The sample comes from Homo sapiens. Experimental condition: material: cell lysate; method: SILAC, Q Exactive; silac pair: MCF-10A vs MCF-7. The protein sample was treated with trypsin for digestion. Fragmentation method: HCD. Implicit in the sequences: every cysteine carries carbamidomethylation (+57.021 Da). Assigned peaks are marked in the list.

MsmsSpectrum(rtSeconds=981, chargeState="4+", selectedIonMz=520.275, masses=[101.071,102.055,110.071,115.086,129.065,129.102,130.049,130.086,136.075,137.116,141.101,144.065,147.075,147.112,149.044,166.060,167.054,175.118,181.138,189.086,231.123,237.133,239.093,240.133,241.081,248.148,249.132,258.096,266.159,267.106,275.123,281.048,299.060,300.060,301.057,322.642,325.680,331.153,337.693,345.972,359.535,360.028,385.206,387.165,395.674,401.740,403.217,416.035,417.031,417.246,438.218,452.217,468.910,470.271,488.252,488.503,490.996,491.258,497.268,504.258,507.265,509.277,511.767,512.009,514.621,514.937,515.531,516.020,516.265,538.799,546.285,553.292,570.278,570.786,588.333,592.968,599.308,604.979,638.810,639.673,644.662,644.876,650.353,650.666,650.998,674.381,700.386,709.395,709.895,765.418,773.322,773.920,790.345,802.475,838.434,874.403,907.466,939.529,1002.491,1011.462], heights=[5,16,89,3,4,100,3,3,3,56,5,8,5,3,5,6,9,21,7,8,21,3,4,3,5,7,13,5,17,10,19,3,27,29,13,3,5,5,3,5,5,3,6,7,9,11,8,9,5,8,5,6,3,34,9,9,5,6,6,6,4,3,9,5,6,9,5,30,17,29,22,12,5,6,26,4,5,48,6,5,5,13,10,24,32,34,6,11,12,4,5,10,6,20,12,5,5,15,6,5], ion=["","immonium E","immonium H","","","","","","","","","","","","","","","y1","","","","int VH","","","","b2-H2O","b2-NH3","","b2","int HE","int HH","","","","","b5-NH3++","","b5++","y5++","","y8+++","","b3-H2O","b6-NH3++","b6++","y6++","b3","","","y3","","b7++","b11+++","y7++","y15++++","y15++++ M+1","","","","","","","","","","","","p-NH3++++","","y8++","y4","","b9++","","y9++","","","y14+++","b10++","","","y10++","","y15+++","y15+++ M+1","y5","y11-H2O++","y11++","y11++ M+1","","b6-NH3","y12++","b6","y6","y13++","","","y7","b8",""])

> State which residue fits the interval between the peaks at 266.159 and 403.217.
Here the gap is 137.058, a match for histidine (H) with its residue mass of 137.059.

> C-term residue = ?
Arginine, i.e. R.

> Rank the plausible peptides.
KHHEEEIVHHKKEIER - almost certain